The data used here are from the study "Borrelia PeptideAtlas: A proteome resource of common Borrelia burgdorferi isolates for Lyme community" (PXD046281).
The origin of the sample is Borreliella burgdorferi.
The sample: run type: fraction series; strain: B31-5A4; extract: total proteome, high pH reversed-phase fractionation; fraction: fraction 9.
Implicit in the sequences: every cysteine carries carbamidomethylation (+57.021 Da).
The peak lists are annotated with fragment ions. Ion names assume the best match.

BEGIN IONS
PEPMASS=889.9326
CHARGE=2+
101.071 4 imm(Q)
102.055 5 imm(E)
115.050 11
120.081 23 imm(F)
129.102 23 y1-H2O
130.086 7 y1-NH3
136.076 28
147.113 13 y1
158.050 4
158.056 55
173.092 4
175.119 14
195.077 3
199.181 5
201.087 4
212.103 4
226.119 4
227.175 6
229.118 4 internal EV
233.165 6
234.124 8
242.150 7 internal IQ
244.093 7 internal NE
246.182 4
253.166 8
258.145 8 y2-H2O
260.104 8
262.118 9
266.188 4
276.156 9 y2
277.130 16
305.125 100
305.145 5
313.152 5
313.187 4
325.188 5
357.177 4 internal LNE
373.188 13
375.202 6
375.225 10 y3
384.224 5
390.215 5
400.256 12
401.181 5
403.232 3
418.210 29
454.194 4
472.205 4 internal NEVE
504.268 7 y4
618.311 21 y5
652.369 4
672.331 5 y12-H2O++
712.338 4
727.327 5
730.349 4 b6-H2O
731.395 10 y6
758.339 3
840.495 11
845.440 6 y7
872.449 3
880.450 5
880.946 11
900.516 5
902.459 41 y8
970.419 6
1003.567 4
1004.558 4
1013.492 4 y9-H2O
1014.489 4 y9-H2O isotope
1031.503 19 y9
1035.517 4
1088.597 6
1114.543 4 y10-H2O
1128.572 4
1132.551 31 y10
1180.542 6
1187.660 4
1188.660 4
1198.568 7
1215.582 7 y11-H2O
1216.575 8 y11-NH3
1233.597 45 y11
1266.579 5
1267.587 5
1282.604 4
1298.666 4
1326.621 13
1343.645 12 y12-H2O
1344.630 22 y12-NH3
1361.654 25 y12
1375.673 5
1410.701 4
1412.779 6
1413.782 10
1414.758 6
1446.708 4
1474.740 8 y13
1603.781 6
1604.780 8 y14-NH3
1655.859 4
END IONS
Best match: [Acetyl]-N[Deamidated]FIQTTEGNLNEVEK
Estimated confidence: 90%
Next best: none close
Molecular formula: C76H119N19O30
Precursor error: +7.7 ppm
Intensity explained: 42%
Bond coverage: 13 of 14
Observed mass: 1777.851 Da
Stretches of unproven order: N1-F2